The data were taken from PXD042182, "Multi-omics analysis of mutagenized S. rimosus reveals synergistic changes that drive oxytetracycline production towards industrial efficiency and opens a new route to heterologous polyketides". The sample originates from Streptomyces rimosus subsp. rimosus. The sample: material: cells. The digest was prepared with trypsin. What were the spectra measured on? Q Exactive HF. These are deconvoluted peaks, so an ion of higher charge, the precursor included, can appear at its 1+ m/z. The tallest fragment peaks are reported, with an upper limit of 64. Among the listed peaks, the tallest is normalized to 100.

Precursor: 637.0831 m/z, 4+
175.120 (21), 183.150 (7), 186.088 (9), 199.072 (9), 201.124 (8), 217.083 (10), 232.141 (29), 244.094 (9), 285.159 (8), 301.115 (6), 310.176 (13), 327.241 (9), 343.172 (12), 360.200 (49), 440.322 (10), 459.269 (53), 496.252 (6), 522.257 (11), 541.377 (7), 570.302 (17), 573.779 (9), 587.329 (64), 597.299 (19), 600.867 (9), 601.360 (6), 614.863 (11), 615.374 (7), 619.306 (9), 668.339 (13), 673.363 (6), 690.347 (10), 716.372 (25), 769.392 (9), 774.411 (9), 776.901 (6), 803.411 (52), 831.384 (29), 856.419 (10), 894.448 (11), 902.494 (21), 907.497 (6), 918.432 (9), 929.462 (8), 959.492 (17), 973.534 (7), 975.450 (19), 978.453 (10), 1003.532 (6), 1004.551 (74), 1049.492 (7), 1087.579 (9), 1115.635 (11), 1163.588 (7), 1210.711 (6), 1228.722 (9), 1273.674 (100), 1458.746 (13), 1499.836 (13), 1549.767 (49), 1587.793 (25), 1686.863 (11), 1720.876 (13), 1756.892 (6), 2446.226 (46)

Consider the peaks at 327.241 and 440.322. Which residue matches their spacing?
The gap comes to 113.081. The residue that fits is leucine or isoleucine (L/I), residue mass 113.084.

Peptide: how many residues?
The peptide has 24 residues.

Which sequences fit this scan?
KVVITKDETTIVDGAGDSEQVQGR 99%

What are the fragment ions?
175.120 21 y1
183.150 7 unassigned
186.088 9 int GAG
199.072 9 unassigned
201.124 8 unassigned
217.083 10 unassigned
232.141 29 y2
244.094 9 int DGA
285.159 8 int VQG
301.115 6 int DGAG
310.176 13 unassigned
327.241 9 b3
343.172 12 y3-17
360.200 49 y3
440.322 10 b4
459.269 53 y4
496.252 6 unassigned
522.257 11 unassigned
541.377 7 b5
570.302 17 y5-17
573.779 9 unassigned
587.329 64 y5
597.299 19 unassigned
600.867 9 unassigned
601.360 6 unassigned
614.863 11 b11^2+
615.374 7 unassigned
619.306 9 unassigned
668.339 13 unassigned
673.363 6 unassigned
690.347 10 unassigned
716.372 25 y6
769.392 9 unassigned
774.411 9 unassigned
776.901 6 unassigned
803.411 52 y7
831.384 29 unassigned
856.419 10 unassigned
894.448 11 unassigned
902.494 21 unassigned
907.497 6 unassigned
918.432 9 y8
929.462 8 unassigned
959.492 17 unassigned
973.534 7 unassigned
975.450 19 y9
978.453 10 unassigned
1003.532 6 unassigned
1004.551 74 unassigned
1049.492 7 unassigned
1087.579 9 unassigned
1115.635 11 b10
1163.588 7 unassigned
1210.711 6 b11-18
1228.722 9 b11
1273.674 100 unassigned
1458.746 13 unassigned
1499.836 13 b14
1549.767 49 unassigned
1587.793 25 unassigned
1686.863 11 unassigned
1720.876 13 unassigned
1756.892 6 unassigned
2446.226 46 unassigned

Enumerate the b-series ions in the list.
b3, b4, b5, b10, b11 and b14.

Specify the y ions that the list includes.
y1, y2, y3, y4, y5, y6, y7, y8 and y9.